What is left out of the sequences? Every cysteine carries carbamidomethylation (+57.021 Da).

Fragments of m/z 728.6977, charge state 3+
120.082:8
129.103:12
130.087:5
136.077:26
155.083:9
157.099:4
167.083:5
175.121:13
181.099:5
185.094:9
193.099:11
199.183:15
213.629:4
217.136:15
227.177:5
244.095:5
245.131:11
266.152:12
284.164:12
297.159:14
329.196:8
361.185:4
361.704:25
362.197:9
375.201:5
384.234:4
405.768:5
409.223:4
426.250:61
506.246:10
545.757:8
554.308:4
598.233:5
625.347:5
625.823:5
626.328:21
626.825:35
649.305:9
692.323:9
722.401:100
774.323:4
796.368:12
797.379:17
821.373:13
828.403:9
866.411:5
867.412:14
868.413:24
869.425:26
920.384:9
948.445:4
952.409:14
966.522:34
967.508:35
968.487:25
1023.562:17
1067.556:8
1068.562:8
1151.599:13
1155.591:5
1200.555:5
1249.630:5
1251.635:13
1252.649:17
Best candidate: GYGSGGGGAQQLGAGPFPAQPPGR
Assignment confidence: very likely
Matched intensity: 39% | Cleavages seen: 8 of 23 | Protein: Homeobox protein Hox-A10 (HOXA10, P31260) | Position in protein: 225-248 | Taxon: Homo sapiens
Labelled peaks:
120.082:8 <Imm-F>
129.103:12 <unassigned>
130.087:5 <unassigned>
136.077:26 <Imm-Y>
155.083:9 <unassigned>
157.099:4 <unassigned>
167.083:5 <unassigned>
175.121:13 <y1>
181.099:5 <unassigned>
185.094:9 <unassigned>
193.099:11 <a2>
199.183:15 <unassigned>
213.629:4 <y4 2+>
217.136:15 <unassigned>
227.177:5 <unassigned>
244.095:5 <unassigned>
245.131:11 <unassigned>
266.152:12 <unassigned>
284.164:12 <unassigned>
297.159:14 <int PAQ>
329.196:8 <y3>
361.185:4 <unassigned>
361.704:25 <y7 2+>
362.197:9 <unassigned>
375.201:5 <unassigned>
384.234:4 <unassigned>
405.768:5 <unassigned>
409.223:4 <y4-NH3>
426.250:61 <y4>
506.246:10 <unassigned>
545.757:8 <unassigned>
554.308:4 <y5>
598.233:5 <unassigned>
625.347:5 <y6>
625.823:5 <unassigned>
626.328:21 <unassigned>
626.825:35 <unassigned>
649.305:9 <unassigned>
692.323:9 <unassigned>
722.401:100 <y7>
774.323:4 <b10-H2O>
796.368:12 <unassigned>
797.379:17 <unassigned>
821.373:13 <unassigned>
828.403:9 <unassigned>
866.411:5 <unassigned>
867.412:14 <unassigned>
868.413:24 <unassigned>
869.425:26 <unassigned>
920.384:9 <unassigned>
948.445:4 <unassigned>
952.409:14 <unassigned>
966.522:34 <y9>
967.508:35 <unassigned>
968.487:25 <unassigned>
1023.562:17 <unassigned>
1067.556:8 <unassigned>
1068.562:8 <unassigned>
1151.599:13 <y12>
1155.591:5 <unassigned>
1200.555:5 <b15-H2O>
1249.630:5 <unassigned>
1251.635:13 <unassigned>
1252.649:17 <unassigned>

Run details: The analysed material came from Homo sapiens. The digestion used trypsin. Fragmentation was done with HCD.